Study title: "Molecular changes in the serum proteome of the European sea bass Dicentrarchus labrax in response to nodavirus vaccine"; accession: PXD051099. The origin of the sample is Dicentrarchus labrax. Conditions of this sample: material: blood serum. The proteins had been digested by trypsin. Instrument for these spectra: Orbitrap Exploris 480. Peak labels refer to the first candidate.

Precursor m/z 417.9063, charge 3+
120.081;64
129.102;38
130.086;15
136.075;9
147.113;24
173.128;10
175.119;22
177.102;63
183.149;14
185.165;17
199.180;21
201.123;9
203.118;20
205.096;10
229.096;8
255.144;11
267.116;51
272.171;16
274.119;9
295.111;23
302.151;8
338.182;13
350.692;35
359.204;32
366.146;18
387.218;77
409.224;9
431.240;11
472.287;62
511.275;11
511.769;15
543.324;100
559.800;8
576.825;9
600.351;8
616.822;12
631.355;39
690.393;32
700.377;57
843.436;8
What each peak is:
- 147.113: y1
- 576.825: y10++
- 129.102: y1-H2O
- 130.086: y1-NH3
- 201.123: y2-NH3
- 511.275: y9-H2O++
- 511.769: y9-NH3++
- 185.165: a2
First choice: VLQDHLQLSAK, low